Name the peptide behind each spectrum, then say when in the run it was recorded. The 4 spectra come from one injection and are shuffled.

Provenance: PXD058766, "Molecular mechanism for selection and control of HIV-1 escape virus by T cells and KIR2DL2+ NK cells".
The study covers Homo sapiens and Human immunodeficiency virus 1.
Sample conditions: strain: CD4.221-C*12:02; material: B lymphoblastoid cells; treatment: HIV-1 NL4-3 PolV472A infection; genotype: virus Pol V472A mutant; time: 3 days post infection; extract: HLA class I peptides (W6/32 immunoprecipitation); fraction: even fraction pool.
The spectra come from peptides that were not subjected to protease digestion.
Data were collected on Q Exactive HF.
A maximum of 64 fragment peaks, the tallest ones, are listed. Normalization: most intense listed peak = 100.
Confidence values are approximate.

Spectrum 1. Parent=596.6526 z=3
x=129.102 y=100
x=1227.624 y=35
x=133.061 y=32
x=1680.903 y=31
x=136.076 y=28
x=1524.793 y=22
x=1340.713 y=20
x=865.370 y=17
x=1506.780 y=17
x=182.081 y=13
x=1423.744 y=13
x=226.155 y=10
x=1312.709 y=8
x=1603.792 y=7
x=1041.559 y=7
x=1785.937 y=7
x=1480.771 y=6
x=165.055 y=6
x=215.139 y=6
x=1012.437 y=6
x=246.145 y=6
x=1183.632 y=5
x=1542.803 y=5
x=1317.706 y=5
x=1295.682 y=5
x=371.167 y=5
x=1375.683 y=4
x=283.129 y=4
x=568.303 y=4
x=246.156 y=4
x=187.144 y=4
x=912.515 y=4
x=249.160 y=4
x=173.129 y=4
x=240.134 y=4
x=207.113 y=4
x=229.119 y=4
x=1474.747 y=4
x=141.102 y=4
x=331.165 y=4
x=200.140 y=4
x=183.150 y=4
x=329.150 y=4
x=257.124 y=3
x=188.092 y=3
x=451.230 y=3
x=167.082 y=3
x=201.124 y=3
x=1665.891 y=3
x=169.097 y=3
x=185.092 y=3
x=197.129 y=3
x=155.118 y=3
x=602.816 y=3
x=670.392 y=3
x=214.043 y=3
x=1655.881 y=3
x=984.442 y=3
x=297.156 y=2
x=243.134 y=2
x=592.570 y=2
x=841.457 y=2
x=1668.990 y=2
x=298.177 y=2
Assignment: GQKKVEELEGEITTLN (near certain)
Identified fragments:
x=129.102 y=100 unknown
x=1227.624 y=35 b11
x=133.061 y=32 y1
x=1680.903 y=31 unknown
x=136.076 y=28 unknown
x=1524.793 y=22 b14-H2O
x=1340.713 y=20 b12
x=865.370 y=17 unknown
x=1506.780 y=17 unknown
x=182.081 y=13 unknown
x=1423.744 y=13 b13-H2O
x=226.155 y=10 unknown
x=1312.709 y=8 a12
x=1603.792 y=7 unknown
x=1041.559 y=7 b9
x=1785.937 y=7 unknown
x=1480.771 y=6 unknown
x=165.055 y=6 unknown
x=215.139 y=6 unknown
x=1012.437 y=6 unknown
x=246.145 y=6 y2
x=1183.632 y=5 unknown
x=1542.803 y=5 b14
x=1317.706 y=5 unknown
x=1295.682 y=5 unknown
x=371.167 y=5 unknown
x=1375.683 y=4 unknown
x=283.129 y=4 unknown
x=568.303 y=4 unknown
x=246.156 y=4 unknown
x=187.144 y=4 unknown
x=912.515 y=4 b8
x=249.160 y=4 unknown
x=173.129 y=4 unknown
x=240.134 y=4 unknown
x=207.113 y=4 unknown
x=229.119 y=4 y2-NH3
x=1474.747 y=4 unknown
x=141.102 y=4 unknown
x=331.165 y=4 unknown
x=200.140 y=4 unknown
x=183.150 y=4 unknown
x=329.150 y=4 unknown
x=257.124 y=3 unknown
x=188.092 y=3 unknown
x=451.230 y=3 unknown
x=167.082 y=3 unknown
x=201.124 y=3 unknown
x=1665.891 y=3 unknown
x=169.097 y=3 unknown
x=185.092 y=3 unknown
x=197.129 y=3 unknown
x=155.118 y=3 unknown
x=602.816 y=3 unknown
x=670.392 y=3 b6
x=214.043 y=3 unknown
x=1655.881 y=3 b15
x=984.442 y=3 unknown
x=297.156 y=2 b3-NH3
x=243.134 y=2 unknown
x=592.570 y=2 unknown
x=841.457 y=2 unknown
x=1668.990 y=2 unknown
x=298.177 y=2 unknown
Retention time: 49.9 min

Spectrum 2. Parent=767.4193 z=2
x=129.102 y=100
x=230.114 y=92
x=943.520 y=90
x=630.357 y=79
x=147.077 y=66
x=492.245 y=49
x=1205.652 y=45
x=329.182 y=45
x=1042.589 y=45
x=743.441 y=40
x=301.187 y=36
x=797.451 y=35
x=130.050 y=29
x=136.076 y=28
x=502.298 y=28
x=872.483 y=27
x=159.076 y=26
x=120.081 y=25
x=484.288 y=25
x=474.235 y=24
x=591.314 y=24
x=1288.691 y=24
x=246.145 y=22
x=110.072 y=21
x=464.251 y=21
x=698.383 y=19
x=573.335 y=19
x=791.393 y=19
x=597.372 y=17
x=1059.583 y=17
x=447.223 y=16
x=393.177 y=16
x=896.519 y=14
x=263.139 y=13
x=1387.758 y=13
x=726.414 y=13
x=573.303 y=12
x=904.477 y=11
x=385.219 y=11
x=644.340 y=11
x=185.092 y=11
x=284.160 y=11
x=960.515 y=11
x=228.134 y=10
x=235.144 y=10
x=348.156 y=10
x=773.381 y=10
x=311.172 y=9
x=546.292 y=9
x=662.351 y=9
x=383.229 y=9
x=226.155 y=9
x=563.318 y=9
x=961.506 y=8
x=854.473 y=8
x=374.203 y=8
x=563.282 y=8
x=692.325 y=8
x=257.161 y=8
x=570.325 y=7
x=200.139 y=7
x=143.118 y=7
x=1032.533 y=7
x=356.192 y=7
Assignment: TGAVYVAEIGAKQVQ (near certain)
Identified fragments:
x=129.102 y=100 unknown
x=230.114 y=92 b3
x=943.520 y=90 y9
x=630.357 y=79 y6
x=147.077 y=66 y1
x=492.245 y=49 b5
x=1205.652 y=45 y11
x=329.182 y=45 b4
x=1042.589 y=45 y10
x=743.441 y=40 y7
x=301.187 y=36 a4
x=797.451 y=35 unknown
x=130.050 y=29 y1-NH3
x=136.076 y=28 imm Y
x=502.298 y=28 y4
x=872.483 y=27 y8
x=159.076 y=26 b2
x=120.081 y=25 unknown
x=484.288 y=25 y4-H2O
x=474.235 y=24 b5-H2O
x=591.314 y=24 b6
x=1288.691 y=24 b13
x=246.145 y=22 y2
x=110.072 y=21 unknown
x=464.251 y=21 a5
x=698.383 y=19 unknown
x=573.335 y=19 y5
x=791.393 y=19 b8
x=597.372 y=17 unknown
x=1059.583 y=17 unknown
x=447.223 y=16 unknown
x=393.177 y=16 unknown
x=896.519 y=14 unknown
x=263.139 y=13 int VY
x=1387.758 y=13 b14
x=726.414 y=13 y7-NH3
x=573.303 y=12 b6-H2O
x=904.477 y=11 b9
x=385.219 y=11 int GAKQ
x=644.340 y=11 b7-H2O
x=185.092 y=11 unknown
x=284.160 y=11 unknown
x=960.515 y=11 unknown
x=228.134 y=10 y2-H2O
x=235.144 y=10 int VY-CO
x=348.156 y=10 unknown
x=773.381 y=10 b8-H2O
x=311.172 y=9 b4-H2O
x=546.292 y=9 unknown
x=662.351 y=9 b7
x=383.229 y=9 unknown
x=226.155 y=9 unknown
x=563.318 y=9 a6
x=961.506 y=8 b10
x=854.473 y=8 y8-H2O
x=374.203 y=8 y3
x=563.282 y=8 unknown
x=692.325 y=8 unknown
x=257.161 y=8 int KQ
x=570.325 y=7 unknown
x=200.139 y=7 int AK
x=143.118 y=7 unknown
x=1032.533 y=7 b11
x=356.192 y=7 y3-H2O
Retention time: 51.1 min

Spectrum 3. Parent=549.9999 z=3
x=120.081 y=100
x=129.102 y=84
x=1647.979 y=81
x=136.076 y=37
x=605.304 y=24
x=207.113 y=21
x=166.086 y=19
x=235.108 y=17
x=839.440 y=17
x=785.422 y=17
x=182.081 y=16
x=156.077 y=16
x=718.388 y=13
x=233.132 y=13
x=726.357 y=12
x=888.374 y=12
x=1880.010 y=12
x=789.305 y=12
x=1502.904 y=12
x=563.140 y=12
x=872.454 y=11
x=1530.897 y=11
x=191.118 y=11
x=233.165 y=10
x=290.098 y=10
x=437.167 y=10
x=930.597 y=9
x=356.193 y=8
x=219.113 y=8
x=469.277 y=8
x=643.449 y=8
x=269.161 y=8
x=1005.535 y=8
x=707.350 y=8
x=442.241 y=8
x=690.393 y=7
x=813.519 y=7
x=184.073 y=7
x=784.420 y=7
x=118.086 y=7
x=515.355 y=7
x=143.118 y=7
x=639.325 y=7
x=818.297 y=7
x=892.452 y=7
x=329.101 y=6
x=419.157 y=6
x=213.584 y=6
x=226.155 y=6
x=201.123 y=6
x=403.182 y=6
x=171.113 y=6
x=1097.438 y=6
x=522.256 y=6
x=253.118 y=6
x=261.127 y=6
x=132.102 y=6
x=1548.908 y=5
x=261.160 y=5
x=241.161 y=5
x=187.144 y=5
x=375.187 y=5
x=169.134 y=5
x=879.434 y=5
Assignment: GRLDYLSSLKVKGLV (near certain)
Identified fragments:
x=120.081 y=100 unknown
x=129.102 y=84 unknown
x=1647.979 y=81 precursor
x=136.076 y=37 imm Y
x=605.304 y=24 b5
x=207.113 y=21 unknown
x=166.086 y=19 unknown
x=235.108 y=17 unknown
x=839.440 y=17 unknown
x=785.422 y=17 unknown
x=182.081 y=16 unknown
x=156.077 y=16 unknown
x=718.388 y=13 b6
x=233.132 y=13 unknown
x=726.357 y=12 unknown
x=888.374 y=12 unknown
x=1880.010 y=12 unknown
x=789.305 y=12 unknown
x=1502.904 y=12 a14
x=563.140 y=12 unknown
x=872.454 y=11 unknown
x=1530.897 y=11 b14
x=191.118 y=11 unknown
x=233.165 y=10 unknown
x=290.098 y=10 unknown
x=437.167 y=10 unknown
x=930.597 y=9 y9
x=356.193 y=8 unknown
x=219.113 y=8 unknown
x=469.277 y=8 unknown
x=643.449 y=8 y6
x=269.161 y=8 unknown
x=1005.535 y=8 b9
x=707.350 y=8 unknown
x=442.241 y=8 b4
x=690.393 y=7 a6
x=813.519 y=7 unknown
x=184.073 y=7 unknown
x=784.420 y=7 unknown
x=118.086 y=7 y1
x=515.355 y=7 y5
x=143.118 y=7 unknown
x=639.325 y=7 unknown
x=818.297 y=7 unknown
x=892.452 y=7 b8
x=329.101 y=6 unknown
x=419.157 y=6 unknown
x=213.584 y=6 unknown
x=226.155 y=6 unknown
x=201.123 y=6 unknown
x=403.182 y=6 unknown
x=171.113 y=6 unknown
x=1097.438 y=6 unknown
x=522.256 y=6 unknown
x=253.118 y=6 unknown
x=261.127 y=6 unknown
x=132.102 y=6 unknown
x=1548.908 y=5 unknown
x=261.160 y=5 unknown
x=241.161 y=5 unknown
x=187.144 y=5 unknown
x=375.187 y=5 unknown
x=169.134 y=5 unknown
x=879.434 y=5 unknown
Retention time: 58.0 min

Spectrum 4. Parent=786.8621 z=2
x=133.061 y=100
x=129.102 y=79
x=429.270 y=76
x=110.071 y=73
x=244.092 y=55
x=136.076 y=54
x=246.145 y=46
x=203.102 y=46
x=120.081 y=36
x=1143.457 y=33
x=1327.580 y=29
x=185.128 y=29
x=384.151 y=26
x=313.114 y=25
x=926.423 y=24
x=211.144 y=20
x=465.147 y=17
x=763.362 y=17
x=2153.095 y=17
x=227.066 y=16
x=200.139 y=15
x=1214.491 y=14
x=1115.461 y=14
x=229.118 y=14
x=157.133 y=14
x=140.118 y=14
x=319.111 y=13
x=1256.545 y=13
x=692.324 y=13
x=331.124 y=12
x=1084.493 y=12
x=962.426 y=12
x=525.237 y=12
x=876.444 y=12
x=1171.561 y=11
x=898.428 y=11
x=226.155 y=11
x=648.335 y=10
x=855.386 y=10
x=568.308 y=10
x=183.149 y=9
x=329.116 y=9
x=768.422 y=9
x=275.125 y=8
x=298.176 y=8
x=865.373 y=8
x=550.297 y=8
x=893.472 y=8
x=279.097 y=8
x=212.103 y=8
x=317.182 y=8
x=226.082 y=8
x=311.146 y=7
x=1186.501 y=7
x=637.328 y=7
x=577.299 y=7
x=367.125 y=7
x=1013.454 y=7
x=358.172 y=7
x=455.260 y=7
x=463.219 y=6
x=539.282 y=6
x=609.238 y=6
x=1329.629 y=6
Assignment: DQSAYDGKDYIALN (near certain)
Identified fragments:
x=133.061 y=100 y1
x=129.102 y=79 unknown
x=429.270 y=76 unknown
x=110.071 y=73 unknown
x=244.092 y=55 b2
x=136.076 y=54 imm Y
x=246.145 y=46 y2
x=203.102 y=46 unknown
x=120.081 y=36 unknown
x=1143.457 y=33 b10
x=1327.580 y=29 b12
x=185.128 y=29 unknown
x=384.151 y=26 b4-H2O
x=313.114 y=25 b3-H2O
x=926.423 y=24 unknown
x=211.144 y=20 unknown
x=465.147 y=17 unknown
x=763.362 y=17 unknown
x=2153.095 y=17 unknown
x=227.066 y=16 b2-NH3
x=200.139 y=15 unknown
x=1214.491 y=14 unknown
x=1115.461 y=14 a10
x=229.118 y=14 y2-NH3
x=157.133 y=14 unknown
x=140.118 y=14 unknown
x=319.111 y=13 unknown
x=1256.545 y=13 b11
x=692.324 y=13 unknown
x=331.124 y=12 b3
x=1084.493 y=12 unknown
x=962.426 y=12 unknown
x=525.237 y=12 unknown
x=876.444 y=12 y8-NH3
x=1171.561 y=11 y10
x=898.428 y=11 unknown
x=226.155 y=11 unknown
x=648.335 y=10 unknown
x=855.386 y=10 unknown
x=568.308 y=10 unknown
x=183.149 y=9 unknown
x=329.116 y=9 unknown
x=768.422 y=9 unknown
x=275.125 y=8 unknown
x=298.176 y=8 unknown
x=865.373 y=8 b8
x=550.297 y=8 unknown
x=893.472 y=8 y8
x=279.097 y=8 unknown
x=212.103 y=8 unknown
x=317.182 y=8 y3
x=226.082 y=8 b2-H2O
x=311.146 y=7 unknown
x=1186.501 y=7 unknown
x=637.328 y=7 unknown
x=577.299 y=7 unknown
x=367.125 y=7 unknown
x=1013.454 y=7 unknown
x=358.172 y=7 unknown
x=455.260 y=7 unknown
x=463.219 y=6 int DYIA
x=539.282 y=6 unknown
x=609.238 y=6 unknown
x=1329.629 y=6 y12
Retention time: 58.1 min